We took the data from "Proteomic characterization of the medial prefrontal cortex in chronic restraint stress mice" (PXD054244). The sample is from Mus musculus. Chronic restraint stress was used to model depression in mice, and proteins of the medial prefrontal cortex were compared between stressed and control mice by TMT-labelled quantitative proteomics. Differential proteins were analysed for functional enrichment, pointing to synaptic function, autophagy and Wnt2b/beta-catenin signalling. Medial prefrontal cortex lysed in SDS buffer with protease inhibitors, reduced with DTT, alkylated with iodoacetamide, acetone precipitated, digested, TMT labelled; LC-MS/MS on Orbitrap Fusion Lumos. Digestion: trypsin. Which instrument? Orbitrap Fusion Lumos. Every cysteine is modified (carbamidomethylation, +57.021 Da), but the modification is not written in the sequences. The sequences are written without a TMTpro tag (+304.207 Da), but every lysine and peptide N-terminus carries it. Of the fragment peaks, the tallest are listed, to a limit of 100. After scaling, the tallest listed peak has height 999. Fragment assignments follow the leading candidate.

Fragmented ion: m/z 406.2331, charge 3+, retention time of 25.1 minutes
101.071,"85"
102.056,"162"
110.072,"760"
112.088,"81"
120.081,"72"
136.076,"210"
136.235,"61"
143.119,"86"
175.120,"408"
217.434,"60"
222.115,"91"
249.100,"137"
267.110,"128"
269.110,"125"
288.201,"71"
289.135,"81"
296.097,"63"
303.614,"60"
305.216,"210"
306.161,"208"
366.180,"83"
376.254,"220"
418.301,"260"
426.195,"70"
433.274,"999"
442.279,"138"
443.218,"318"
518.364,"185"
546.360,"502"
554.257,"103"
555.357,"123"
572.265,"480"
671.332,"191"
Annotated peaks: 175.12 (y1 +R) | 306.16 (y2 +M) | 443.22 (y3 +H) | 222.12 (y3++) | 572.27 (y4 +E) | 671.33 (y5 +V) | 376.25 (b1 +A) | 433.27 (b2 +G) | 546.36 (b3 +L) | 289.14 (y2-NH3) | 426.20 (y3-NH3) | 554.26 (y4-H2O) | 518.36 (a3) | 249.10 (internal EH-H2O) | 267.11 (internal EH) | 269.11 (internal HM) | 366.18 (internal VEH) | 102.06 (E immonium) | 110.07 (H immonium) | 112.09 (R-NH3 immonium) | 305.22 (intact tag)
Peptide call: AGLVEHMR [0.99]
Modifications: only the fixed ones; Theoretical neutral mass: 1215.6719 Da; Precursor mass error: +4.6 ppm; Measured neutral mass: 1215.677 Da